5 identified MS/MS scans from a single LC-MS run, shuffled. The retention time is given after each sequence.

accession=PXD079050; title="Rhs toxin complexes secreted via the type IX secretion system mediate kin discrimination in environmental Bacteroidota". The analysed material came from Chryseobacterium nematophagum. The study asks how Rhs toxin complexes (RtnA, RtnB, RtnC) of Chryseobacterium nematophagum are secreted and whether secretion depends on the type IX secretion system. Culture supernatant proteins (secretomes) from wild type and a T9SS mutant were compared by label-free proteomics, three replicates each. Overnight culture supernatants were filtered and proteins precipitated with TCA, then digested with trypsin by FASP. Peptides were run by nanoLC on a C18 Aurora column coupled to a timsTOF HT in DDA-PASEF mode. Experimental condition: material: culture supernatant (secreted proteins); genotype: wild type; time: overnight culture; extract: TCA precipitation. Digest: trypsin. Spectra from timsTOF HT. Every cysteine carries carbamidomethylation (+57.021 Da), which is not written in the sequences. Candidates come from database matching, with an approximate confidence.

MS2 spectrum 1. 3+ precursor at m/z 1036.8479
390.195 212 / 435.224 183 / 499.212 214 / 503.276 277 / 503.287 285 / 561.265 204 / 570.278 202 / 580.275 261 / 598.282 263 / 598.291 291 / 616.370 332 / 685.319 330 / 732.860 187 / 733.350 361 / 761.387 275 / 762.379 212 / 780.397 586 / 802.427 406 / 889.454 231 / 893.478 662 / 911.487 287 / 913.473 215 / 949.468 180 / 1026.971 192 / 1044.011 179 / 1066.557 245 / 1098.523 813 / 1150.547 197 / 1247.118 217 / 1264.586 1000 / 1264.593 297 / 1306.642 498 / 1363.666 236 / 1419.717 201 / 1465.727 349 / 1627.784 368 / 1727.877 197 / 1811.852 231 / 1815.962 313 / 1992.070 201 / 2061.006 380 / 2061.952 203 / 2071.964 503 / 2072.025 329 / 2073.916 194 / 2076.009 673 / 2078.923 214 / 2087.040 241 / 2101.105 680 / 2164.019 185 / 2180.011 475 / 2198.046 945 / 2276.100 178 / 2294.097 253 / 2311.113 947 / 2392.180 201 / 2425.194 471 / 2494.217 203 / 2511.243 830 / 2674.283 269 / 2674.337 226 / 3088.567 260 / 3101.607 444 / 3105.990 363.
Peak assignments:
| m/z | ion |
|---|---|
| 1264.586 | y11+ |
| 2311.113 | y21+ |
| 2198.046 | y20+ |
| 2511.243 | y23+ |
| 893.478 | b8-H2O+ |
| 780.397 | b7-H2O+ |
| 2180.011 | y20-H2O+ |
| 802.427 | y7+ |
| 1627.784 | y14+ |
| 616.370 | y5+ |
| 685.319 | b6+ |
| 598.291 | b5+ |
| 911.487 | b8+ |
| 503.287 | y4+ |
| 2674.283 | y24+ |
| 580.275 | b5-H2O+ |
| 2294.097 | y21-NH3+ |
| 1363.666 | y12+ |
| 889.454 | y8+ |
| 1247.118 | y23-H2O++ |
| 2494.217 | y23-NH3+ |
| 1150.547 | y10+ |
| 1727.877 | b16-H2O+ |
| 732.860 | y13++ |
| 435.224 | b4+ |
Best hit: SVTFYSILGTQVANYTVNM(ox)NSGEINIEK, probability 99%
RT: 58.9 min

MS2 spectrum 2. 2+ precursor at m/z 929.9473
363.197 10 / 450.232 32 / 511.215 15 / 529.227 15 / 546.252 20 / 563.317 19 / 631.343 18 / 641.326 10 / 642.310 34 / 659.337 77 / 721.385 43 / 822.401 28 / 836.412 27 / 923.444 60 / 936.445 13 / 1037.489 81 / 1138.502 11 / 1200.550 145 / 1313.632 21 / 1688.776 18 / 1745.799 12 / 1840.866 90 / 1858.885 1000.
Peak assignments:
| m/z | ion |
|---|---|
| 1858.885 | precursor+ |
| 1200.550 | y11+ |
| 1037.489 | y10+ |
| 659.337 | b7+ |
| 923.444 | y9+ |
| 721.385 | y7+ |
| 642.310 | b7-NH3+ |
| 450.232 | y4+ |
| 822.401 | b8+ |
| 836.412 | y8+ |
| 1313.632 | y12+ |
| 546.252 | b6+ |
| 563.317 | y5+ |
| 631.343 | a7+ |
| 1688.776 | y16+ |
| 529.227 | b6-NH3+ |
| 936.445 | b9+ |
| 1745.799 | y17+ |
| 1138.502 | b11+ |
| 363.197 | y3+ |
| 641.326 | b7-H2O+ |
Best hit: LGSSSNIYNSDGTLSSTR, probability 99%
RT: 30.1 min

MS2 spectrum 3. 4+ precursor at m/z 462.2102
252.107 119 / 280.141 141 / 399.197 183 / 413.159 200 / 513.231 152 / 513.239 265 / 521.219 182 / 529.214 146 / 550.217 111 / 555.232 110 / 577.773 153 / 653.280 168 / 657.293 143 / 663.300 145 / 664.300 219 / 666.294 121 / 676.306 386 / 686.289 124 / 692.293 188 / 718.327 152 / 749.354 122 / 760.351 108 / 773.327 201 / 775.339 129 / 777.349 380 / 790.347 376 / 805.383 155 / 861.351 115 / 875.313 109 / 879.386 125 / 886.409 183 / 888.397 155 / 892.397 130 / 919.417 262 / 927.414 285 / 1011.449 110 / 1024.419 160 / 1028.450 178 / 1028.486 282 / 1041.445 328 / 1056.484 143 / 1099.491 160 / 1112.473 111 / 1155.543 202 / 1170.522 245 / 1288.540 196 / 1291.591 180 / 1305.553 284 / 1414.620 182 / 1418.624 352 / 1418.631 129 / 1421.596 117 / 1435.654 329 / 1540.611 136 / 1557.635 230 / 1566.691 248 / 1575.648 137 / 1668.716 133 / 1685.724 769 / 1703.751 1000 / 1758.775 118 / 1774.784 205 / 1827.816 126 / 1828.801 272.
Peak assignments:
| m/z | ion |
|---|---|
| 1703.751 | y14+ |
| 1685.724 | y14-H2O+ |
| 676.306 | y5+ |
| 790.347 | y6+ |
| 1418.624 | y12-NH3+ |
| 1435.654 | y12+ |
| 1041.445 | y8+ |
| 927.414 | y7+ |
| 1028.486 | a10+ |
| 513.239 | y4+ |
| 919.417 | b9+ |
| 1566.691 | y13+ |
| 1170.522 | b11+ |
| 664.300 | a7+ |
| 1774.784 | y15+ |
| 773.327 | y6-NH3+ |
| 413.159 | int. HMSG |
| 692.293 | b7+ |
| 399.197 | y3+ |
| 521.219 | y8++ |
| 1291.591 | y10+ |
| 1024.419 | y8-NH3+ |
| 805.383 | b8+ |
| 577.773 | y9++ |
| 718.327 | y12++ |
| 529.214 | int. NHNY |
| 1056.484 | b10+ |
| 280.141 | b3+ |
| 775.339 | y13-NH3++ |
| 879.386 | y15-NH3++ |
| 666.294 | y11-NH3++ |
| 252.107 | int. NH |
| 555.232 | b6+ |
Best hit: AAHMSGHLNHNYNHDK, probability 99%
RT: 16.4 min

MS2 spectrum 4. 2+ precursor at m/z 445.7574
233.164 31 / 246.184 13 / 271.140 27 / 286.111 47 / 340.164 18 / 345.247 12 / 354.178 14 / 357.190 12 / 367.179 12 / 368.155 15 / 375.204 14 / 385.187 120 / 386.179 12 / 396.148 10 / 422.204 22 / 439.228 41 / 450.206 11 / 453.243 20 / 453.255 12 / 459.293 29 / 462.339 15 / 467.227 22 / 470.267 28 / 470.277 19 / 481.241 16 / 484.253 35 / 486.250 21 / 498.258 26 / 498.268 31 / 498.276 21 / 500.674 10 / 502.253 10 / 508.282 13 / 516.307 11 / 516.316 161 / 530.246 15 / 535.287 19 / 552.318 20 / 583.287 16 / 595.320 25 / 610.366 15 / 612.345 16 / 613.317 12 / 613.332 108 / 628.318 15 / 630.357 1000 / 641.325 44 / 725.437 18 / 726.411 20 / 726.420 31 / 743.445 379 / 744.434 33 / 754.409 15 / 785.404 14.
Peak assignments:
| m/z | ion |
|---|---|
| 630.357 | y6+ |
| 743.445 | y7+ |
| 516.316 | y5+ |
| 385.187 | int. NGNV |
| 613.332 | y6-NH3+ |
| 233.164 | a2+ |
| 459.293 | y4+ |
| 271.140 | int. GNV |
| 726.411 | y7-NH3+ |
| 628.318 | b6-NH3+ |
| 375.204 | b3+ |
| 246.184 | y2+ |
| 345.247 | y3+ |
| 357.190 | b3-H2O+ |
Best hit: FLNGNVVK, probability 99%
RT: 28.9 min

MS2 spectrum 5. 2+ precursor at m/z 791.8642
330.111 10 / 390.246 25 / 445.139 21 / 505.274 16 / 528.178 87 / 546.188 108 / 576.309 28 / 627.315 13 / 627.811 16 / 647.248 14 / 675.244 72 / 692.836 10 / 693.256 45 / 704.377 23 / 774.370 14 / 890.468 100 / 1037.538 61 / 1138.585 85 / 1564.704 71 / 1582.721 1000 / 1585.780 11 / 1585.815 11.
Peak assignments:
| m/z | ion |
|---|---|
| 1582.721 | precursor+ |
| 546.188 | b5+ |
| 890.468 | y8+ |
| 528.178 | b5-H2O+ |
| 1138.585 | y10+ |
| 675.244 | b6-H2O+ |
| 1037.538 | y9+ |
| 693.256 | b6+ |
| 576.309 | y5+ |
| 390.246 | y3+ |
| 704.377 | y6+ |
| 445.139 | b4+ |
| 505.274 | y4+ |
| 627.811 | y11++ 13C |
| 774.370 | y7-NH3+ |
| 627.315 | y11++ |
| 692.836 | y12++ |
| 330.111 | b3+ |
Best hit: (pyro)-QSMDTFVSQADKSR, probability 99%
RT: 35.7 min